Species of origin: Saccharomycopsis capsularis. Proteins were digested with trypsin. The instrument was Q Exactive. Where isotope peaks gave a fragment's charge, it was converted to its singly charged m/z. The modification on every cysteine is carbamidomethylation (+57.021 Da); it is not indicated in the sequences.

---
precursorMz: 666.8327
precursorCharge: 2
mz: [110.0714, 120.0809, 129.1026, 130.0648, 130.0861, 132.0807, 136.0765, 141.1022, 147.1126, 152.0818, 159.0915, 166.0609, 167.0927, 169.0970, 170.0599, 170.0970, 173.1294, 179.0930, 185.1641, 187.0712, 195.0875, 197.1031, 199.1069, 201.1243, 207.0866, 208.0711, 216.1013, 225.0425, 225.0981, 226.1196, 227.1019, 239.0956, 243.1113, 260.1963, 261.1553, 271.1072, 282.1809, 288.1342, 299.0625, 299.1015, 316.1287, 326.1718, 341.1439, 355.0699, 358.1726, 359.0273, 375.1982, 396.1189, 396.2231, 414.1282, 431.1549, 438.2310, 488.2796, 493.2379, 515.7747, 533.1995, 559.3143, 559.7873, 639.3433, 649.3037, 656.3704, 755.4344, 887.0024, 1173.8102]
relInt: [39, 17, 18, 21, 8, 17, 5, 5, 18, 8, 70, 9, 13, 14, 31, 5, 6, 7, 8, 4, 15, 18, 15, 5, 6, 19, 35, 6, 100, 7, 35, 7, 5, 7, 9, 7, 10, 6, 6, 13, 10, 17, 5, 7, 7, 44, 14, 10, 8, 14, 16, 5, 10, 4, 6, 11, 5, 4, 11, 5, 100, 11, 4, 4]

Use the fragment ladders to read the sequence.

At charge 2+, a precursor m/z of 666.8327 gives a neutral mass of 1331.651 Da.

y series (read from the C-terminus; start 19.018, water plus a proton):
y1 147.1126: +128.0948 = K
y2 261.1553: +114.0427 = N
y3 375.1982: +114.0429 = N
y4 488.2796: +113.0814 = L/I
y5 559.3143: +71.0347 = A
y6 656.3704: +97.0561 = P
y7 755.4344: +99.0640 = V
Remainder from the last y ion to MH+: 577.22 = a gap (residues unknown)

Sequence with mass gaps: {577.22}VPALNNK. Leu and Ile weigh the same, so both are written L.

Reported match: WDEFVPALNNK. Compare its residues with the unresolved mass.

577.22: WDEF, 577.217 by calculation
The whole peptide comes to 1331.651 Da, against 1331.651 measured.

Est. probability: 90%
Runners-up: WEDFVPALNNK (5%)
Identified fragments for the first candidate:
* 147.1126 = y1
* 261.1553 = y2
* 375.1982 = y3
* 488.2796 = y4
* 559.3143 = y5
* 656.3704 = y6
* 755.4344 = y7
* 431.1549 = b3
* 129.1026 = y1-H2O
* 130.0861 = y1-NH3
* 358.1726 = y3-NH3
* 639.3433 = y6-NH3
* 282.1809 = PAL internal
* 396.2231 = PALN internal
* 120.0809 = F immonium
* 159.0915 = W immonium